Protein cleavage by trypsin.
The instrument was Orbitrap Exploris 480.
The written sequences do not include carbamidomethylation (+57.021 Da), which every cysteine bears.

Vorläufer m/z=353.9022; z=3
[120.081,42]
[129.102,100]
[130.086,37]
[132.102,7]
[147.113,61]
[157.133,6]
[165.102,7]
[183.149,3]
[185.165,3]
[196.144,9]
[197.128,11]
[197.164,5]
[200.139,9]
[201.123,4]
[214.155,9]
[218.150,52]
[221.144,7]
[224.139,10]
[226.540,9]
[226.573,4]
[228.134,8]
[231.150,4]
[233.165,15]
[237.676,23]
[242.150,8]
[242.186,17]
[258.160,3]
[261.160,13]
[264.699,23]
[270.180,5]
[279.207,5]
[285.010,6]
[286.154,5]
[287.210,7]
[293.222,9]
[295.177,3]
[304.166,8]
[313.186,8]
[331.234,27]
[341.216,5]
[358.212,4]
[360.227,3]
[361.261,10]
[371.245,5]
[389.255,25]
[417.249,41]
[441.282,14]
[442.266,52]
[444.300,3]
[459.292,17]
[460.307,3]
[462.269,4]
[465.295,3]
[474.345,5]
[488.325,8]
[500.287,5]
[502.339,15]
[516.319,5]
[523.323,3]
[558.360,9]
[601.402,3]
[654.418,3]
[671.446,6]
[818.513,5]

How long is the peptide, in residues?
9 residues long.

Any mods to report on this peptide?
No, none.

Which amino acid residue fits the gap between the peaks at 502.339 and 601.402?
Subtraction gives 99.063, which matches the residue mass of valine (V) (99.068).

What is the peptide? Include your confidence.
{"LKFLVQLAK": 0.99}

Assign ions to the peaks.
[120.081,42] immonium F
[129.102,100] y1-H2O
[130.086,37] y1-NH3
[132.102,7] unknown
[147.113,61] y1
[157.133,6] unknown
[165.102,7] unknown
[183.149,3] unknown
[185.165,3] unknown
[196.144,9] unknown
[197.128,11] unknown
[197.164,5] unknown
[200.139,9] y2-H2O
[201.123,4] y2-NH3
[214.155,9] QL-CO internal
[218.150,52] y2
[221.144,7] unknown
[224.139,10] unknown
[226.540,9] unknown
[226.573,4] unknown
[228.134,8] VQ internal
[231.150,4] unknown
[233.165,15] FL-CO internal
[237.676,23] unknown
[242.150,8] QL internal
[242.186,17] b2
[258.160,3] unknown
[261.160,13] FL internal
[264.699,23] unknown
[270.180,5] unknown
[279.207,5] unknown
[285.010,6] unknown
[286.154,5] unknown
[287.210,7] unknown
[293.222,9] unknown
[295.177,3] unknown
[304.166,8] unknown
[313.186,8] QLA internal
[331.234,27] y3
[341.216,5] LVQ internal
[358.212,4] unknown
[360.227,3] FLV internal
[361.261,10] a3
[371.245,5] b3-H2O
[389.255,25] b3
[417.249,41] unknown
[441.282,14] y4-H2O
[442.266,52] y4-NH3
[444.300,3] unknown
[459.292,17] y4
[460.307,3] unknown
[462.269,4] unknown
[465.295,3] y8-NH3 2+
[474.345,5] a4
[488.325,8] KFLV internal
[500.287,5] unknown
[502.339,15] b4
[516.319,5] unknown
[523.323,3] unknown
[558.360,9] y5
[601.402,3] b5
[654.418,3] y6-NH3
[671.446,6] y6
[818.513,5] y7

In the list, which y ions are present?
y1, y2, y3, y4, y5, y6 and y7.

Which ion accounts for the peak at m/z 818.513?
That peak, m/z 818.513, is y7: the last 7 residues (FLVQLAK), charge 1+.

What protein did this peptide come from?
Uncharacterized protein (Ferpe_1044, H9UCA8), residues 29 to 37.